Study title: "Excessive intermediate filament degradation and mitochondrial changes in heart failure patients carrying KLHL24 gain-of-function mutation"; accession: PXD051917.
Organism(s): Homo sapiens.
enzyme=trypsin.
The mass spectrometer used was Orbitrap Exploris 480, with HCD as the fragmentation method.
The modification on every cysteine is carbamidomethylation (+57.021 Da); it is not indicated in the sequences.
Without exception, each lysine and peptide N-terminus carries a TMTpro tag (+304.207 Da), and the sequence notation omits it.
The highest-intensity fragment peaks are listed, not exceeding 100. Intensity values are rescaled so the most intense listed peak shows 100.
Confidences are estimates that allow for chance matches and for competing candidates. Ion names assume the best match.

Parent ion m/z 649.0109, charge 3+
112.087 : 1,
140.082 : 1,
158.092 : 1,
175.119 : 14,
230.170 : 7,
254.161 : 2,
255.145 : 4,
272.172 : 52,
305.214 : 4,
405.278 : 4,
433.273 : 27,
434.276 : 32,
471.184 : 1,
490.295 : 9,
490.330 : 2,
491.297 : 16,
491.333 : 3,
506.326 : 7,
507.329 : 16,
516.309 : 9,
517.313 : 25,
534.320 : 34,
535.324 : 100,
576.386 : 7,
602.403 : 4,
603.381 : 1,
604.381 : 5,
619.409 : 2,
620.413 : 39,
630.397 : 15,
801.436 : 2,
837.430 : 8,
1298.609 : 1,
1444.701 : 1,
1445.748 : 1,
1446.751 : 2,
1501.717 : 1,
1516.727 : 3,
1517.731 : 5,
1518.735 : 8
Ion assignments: [(175.119, "y1 +R"), (272.172, "y2 +P"), (433.273, "b2 +AG"), (837.430, "b15 2+"), (158.092, "y1-NH3"), (254.161, "y2-H2O"), (255.145, "y2-NH3"), (405.278, "a2"), (471.184, "internal PGGGSD"), (112.087, "imm R-NH3"), (305.214, "whole tag")]
Best match: AGATQSNIRPGGGSDPR
ID confidence: toss-up
Could also be: AGTAQSNIRPGGGSDPR (long shot)
The order of two neighbouring residues is in doubt.
Observed mass: 1944.011 Da